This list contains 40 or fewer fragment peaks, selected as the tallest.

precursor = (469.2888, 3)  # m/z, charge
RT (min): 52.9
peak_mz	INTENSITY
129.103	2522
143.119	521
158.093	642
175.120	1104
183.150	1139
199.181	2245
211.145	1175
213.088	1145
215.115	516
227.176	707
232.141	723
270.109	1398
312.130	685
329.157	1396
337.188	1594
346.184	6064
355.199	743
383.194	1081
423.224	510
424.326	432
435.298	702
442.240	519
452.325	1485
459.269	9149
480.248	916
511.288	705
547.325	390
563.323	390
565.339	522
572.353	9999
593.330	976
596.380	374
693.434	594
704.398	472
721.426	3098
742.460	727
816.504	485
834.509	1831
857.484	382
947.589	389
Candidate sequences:
* KLPLPDGILINGR - 99%
Precursor error: -0.5 ppm | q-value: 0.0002 | Residues the ladder does not order: K1-L4
Annotation:
y5: 572.35
y4: 459.27
y3: 346.18
b7: 721.43
internal IL-CO: 199.18
b8: 834.51
b4: 452.33
internal PDG: 270.11
y3-NH3: 329.16
internal LP: 211.15
internal PD: 213.09
internal LP-CO: 183.15
y1: 175.12
internal LPDG: 383.19
internal PLPDGI: 593.33
internal PLPDG: 480.25
y7: 742.46
y2: 232.14
internal IL: 227.18
b4-NH3: 435.30
y1-NH3: 158.09
a7: 693.43
y4-NH3: 442.24
y2-NH3: 215.12
internal PLPD: 423.22
b8-H2O: 816.50
b7-NH3: 704.40
a4: 424.33
b9: 947.59
y8: 857.48

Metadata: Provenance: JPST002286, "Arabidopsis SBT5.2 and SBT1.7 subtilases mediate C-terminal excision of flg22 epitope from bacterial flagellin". Experimental condition: organism: Arabidopsis thaliana; strain: Columbia; material: submerged culture medium; genotype: wild type; medium: B5 liquid medium with 1% sucrose; extract: Lys-C/trypsin digest. Enzyme: trypsin. The instrument in this experiment was Q Exactive; ions were fragmented by HCD.